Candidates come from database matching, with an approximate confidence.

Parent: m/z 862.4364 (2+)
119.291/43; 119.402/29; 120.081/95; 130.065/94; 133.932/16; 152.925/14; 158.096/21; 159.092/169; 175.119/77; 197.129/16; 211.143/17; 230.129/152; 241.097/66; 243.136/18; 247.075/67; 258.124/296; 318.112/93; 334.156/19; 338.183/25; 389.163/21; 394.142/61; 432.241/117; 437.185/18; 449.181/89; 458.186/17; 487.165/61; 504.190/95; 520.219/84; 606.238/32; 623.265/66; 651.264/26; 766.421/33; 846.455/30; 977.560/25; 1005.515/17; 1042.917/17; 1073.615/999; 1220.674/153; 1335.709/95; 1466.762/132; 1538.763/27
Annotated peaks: 120.08 is imm. F | 159.09 is imm. W | 175.12 is y1 | 211.14 is internal PL | 230.13 is a2 | 247.08 is internal MD | 258.12 is b2 | 318.11 is internal AMD | 338.18 is y2 | 389.16 is b3 | 394.14 is internal MDF | 432.24 is y7^2 | 504.19 is b4 | 623.27 is a5 | 651.26 is b5 | 766.42 is y6 | 846.46 is y7-17 | 1073.62 is y9 | 1220.67 is y10 | 1335.71 is y11 | 1466.76 is y12
ID: WAMDFPLPPFALYR - very high, 99%
PTMs: none
Chemical formula: C86H118N18O18S
Precursor mass error: -0.6 ppm
Intensity explained: 80%
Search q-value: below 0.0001
Protein match: Anthranilate synthase component 1 (trpE, A1B3Y0)
Taxon: Paracoccus denitrificans
Observed mass: 1722.858 Da
Residues whose order the peaks leave open: W1-A2, P6-L7, P9-L12

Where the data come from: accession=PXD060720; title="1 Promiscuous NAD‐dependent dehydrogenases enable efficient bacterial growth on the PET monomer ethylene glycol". Material from Paracoccus denitrificans SD1 was analysed. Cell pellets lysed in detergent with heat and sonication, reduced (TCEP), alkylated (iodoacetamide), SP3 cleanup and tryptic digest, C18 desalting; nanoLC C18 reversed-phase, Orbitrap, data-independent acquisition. Recorded for this sample: material: cells. The digest was prepared with trypsin. Measured on Orbitrap Exploris 480 (HCD).